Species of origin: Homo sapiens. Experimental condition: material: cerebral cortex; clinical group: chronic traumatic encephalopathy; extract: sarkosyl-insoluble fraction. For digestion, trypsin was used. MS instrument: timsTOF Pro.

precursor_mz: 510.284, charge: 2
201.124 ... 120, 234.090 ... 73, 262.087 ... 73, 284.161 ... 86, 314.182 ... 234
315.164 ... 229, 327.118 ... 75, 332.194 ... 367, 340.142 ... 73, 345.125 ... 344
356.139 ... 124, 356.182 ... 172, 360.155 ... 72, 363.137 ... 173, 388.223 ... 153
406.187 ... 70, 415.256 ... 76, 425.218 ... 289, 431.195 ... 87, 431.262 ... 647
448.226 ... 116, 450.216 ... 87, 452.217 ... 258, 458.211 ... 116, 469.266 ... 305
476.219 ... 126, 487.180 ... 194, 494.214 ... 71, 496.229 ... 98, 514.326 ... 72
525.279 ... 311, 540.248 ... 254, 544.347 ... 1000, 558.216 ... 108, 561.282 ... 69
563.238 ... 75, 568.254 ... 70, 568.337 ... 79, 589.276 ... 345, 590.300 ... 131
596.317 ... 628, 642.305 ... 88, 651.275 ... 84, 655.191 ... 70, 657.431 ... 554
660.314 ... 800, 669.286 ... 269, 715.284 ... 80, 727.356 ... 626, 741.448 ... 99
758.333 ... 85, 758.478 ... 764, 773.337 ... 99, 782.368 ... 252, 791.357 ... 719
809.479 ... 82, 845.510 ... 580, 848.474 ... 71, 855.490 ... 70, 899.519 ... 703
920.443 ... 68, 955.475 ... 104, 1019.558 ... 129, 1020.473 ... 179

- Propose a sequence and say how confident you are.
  {"C[+71.0371]STILVQGK": "confident"}

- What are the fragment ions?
  234.090 -> a2; 262.087 -> b2; 314.182 -> y3-H2O; 315.164 -> y3-NH3; 332.194 -> y3; 345.125 -> b3-H2O; 363.137 -> b3; 415.256 -> internal-STIL; 431.262 -> y4; 448.226 -> a4; 458.211 -> b4-H2O; 476.219 -> b4; 544.347 -> y5; 657.431 -> y6; 741.448 -> y7-NH3; 758.478 -> y7; 845.510 -> y8; 1019.558 -> precursor